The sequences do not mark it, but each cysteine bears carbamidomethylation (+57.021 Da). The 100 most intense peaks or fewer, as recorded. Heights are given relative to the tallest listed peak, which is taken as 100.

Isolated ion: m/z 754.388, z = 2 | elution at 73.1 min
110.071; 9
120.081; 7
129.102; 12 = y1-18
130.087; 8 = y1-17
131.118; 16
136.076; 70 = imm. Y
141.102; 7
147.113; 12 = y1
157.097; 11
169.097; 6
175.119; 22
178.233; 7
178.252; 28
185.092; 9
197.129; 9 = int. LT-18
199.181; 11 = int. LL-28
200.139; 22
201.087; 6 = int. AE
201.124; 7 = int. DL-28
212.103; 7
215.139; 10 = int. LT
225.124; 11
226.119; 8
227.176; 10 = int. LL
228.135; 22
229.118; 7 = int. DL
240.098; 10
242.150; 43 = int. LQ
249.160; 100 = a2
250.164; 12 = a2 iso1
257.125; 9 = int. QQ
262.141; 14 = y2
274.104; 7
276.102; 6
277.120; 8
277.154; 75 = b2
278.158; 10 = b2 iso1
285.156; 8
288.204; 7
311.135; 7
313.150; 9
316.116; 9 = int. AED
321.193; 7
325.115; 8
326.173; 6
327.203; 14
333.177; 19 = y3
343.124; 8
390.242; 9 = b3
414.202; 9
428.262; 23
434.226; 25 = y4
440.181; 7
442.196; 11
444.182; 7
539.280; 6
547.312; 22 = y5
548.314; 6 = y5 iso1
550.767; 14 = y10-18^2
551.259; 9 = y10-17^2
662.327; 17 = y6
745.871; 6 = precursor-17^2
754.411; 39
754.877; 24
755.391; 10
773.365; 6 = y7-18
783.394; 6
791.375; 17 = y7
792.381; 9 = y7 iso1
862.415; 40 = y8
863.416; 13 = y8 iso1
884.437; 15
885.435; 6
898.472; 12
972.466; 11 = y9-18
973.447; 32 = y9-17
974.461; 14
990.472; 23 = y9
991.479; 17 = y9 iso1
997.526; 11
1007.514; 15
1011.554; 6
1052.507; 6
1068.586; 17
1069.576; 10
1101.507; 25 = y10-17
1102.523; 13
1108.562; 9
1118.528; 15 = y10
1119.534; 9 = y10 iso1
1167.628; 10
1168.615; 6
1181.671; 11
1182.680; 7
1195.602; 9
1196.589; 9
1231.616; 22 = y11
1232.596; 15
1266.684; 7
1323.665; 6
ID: YLLQQAEDLTADK (prob. 99%)
Calculated mass: 1506.7566 Da | Bond coverage: 11 of 12 | Residues the ladder does not order: Y1-L2

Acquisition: This one is from Moorella thermoacetica ATCC 39073. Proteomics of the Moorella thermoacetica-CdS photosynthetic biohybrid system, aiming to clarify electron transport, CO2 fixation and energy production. Recorded for this sample: strain: ATCC 39073. The peptides come from proteins digested with trypsin. Run on Orbitrap Fusion Lumos, fragmented with HCD.